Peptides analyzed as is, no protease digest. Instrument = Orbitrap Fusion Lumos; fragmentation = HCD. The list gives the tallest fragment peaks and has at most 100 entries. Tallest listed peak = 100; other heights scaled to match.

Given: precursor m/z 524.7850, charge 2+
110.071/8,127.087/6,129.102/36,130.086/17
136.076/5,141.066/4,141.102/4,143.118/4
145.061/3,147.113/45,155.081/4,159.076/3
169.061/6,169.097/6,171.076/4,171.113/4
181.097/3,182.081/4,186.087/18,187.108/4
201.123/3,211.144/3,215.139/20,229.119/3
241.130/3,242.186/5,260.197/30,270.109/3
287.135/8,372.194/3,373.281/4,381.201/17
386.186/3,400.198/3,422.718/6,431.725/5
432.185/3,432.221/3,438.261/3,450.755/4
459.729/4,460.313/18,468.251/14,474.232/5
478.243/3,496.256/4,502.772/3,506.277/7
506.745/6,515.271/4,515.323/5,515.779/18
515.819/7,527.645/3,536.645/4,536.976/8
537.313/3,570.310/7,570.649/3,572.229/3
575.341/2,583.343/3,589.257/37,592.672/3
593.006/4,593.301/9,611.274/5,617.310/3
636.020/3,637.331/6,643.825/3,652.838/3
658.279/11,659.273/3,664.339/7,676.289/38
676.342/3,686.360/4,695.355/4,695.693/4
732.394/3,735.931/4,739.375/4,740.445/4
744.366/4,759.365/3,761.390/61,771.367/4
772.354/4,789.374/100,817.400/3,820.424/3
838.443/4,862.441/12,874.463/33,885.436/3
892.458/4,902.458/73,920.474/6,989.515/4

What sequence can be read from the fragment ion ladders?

Since the precursor at m/z 524.7850 has charge 2+, its neutral mass is 1047.555 Da.

y ions read from the C-terminal end; the starting point is water plus a proton (19.018):
y1 147.113: +128.095 = K
y2 260.197: +113.084 = L/I
y3 373.281: +113.084 = L/I
y4 460.313: +87.032 = S
y5 575.341: +115.028 = D
y(n) 892.458: +317.117 = maybe M + W; order not shown
The whole peptide (MH+) lies 156.10 above the last y ion, matching R

The b series goes from the N-terminus, and its starting value is a proton (1.007):
b(n) 474.232: +473.225 = an unread stretch
b(n) 589.257: +115.025 = D
b(n) 676.289: +87.032 = S
b(n) 789.374: +113.085 = L/I
b(n) 902.458: +113.084 = L/I
From the final b ion to the whole peptide (MH+ minus water): 128.09 = K

So far the sequence reads R[317.117]DSLLK, with masses in place of the unread parts. Mass does not tell L from I, so L stands for either.

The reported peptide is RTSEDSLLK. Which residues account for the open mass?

- TSE: calculated 317.122, observed 317.117
Calculated mass 1047.556 Da; observed 1047.555 Da.

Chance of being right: 99%
Fragment assignments: 147.113 y1, 260.197 y2, 373.281 y3, 460.313 y4, 575.341 y5, 892.458 y8, 474.232 b4, 589.257 b5, 676.289 b6, 789.374 b7, 902.458 b8, 129.102 y1-H2O, 130.086 y1-NH3, 242.186 y2-H2O, 241.130 b2-NH3, 572.229 b5-NH3, 658.279 b6-H2O, 771.367 b7-H2O, 772.354 b7-NH3, 386.186 b7-H2O++, 885.436 b8-NH3, 874.463 a8, 515.779 prec-H2O++, 201.123 internal-SL